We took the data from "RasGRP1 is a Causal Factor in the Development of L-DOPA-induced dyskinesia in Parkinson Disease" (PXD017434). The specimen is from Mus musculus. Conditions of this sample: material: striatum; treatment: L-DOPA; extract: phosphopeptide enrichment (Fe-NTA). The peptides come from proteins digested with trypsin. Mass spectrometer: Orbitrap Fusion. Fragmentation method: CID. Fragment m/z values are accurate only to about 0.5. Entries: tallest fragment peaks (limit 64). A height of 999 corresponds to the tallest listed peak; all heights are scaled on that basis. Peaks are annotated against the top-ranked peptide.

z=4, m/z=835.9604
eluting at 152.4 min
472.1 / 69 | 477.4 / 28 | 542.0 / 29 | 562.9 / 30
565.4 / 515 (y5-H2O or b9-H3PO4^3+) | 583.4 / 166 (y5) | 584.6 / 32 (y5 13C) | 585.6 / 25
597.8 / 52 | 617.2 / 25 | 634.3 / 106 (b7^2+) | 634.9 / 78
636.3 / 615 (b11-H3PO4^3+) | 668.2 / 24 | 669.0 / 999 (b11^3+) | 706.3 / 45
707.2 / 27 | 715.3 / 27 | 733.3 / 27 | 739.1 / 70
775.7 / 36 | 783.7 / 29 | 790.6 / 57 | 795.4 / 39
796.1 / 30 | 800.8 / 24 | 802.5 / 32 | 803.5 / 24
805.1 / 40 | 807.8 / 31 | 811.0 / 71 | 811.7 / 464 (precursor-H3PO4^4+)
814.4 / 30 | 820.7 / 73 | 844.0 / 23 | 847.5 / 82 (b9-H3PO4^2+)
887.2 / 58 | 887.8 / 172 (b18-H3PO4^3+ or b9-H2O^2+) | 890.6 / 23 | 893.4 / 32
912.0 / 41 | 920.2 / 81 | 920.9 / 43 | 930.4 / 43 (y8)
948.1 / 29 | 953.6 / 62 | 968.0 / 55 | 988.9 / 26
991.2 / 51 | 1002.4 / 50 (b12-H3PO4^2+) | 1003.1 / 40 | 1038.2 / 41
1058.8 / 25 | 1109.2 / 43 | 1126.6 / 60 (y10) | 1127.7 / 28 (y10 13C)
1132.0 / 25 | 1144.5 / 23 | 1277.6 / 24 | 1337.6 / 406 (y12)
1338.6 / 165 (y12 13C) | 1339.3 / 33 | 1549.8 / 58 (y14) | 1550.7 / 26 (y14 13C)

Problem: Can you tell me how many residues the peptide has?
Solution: Residues: 23.

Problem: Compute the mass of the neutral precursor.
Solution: It comes to 3339.812 Da, via (m/z − 1.00728) × 4.

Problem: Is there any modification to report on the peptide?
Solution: Yes, modified as follows: a TMT 6/10/11-plex tag on the N-terminus, a TMT 6/10/11-plex tag on K4, a TMT 6/10/11-plex tag on K8 and phosphorylation on S9.

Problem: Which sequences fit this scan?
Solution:
* [+229.1629]-LELK[+229.1629]PIDK[+229.1629]S[+79.9663]PDPNPVMTDTPIPR [99%]

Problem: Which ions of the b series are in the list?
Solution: b7 and b11.

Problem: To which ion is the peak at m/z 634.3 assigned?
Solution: m/z 634.3 corresponds to b7^2+, i.e. the first 7 residues (LELKPID), charge 2+.

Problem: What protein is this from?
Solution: Neogenin (Neo1, P97798), residues 1201 to 1223.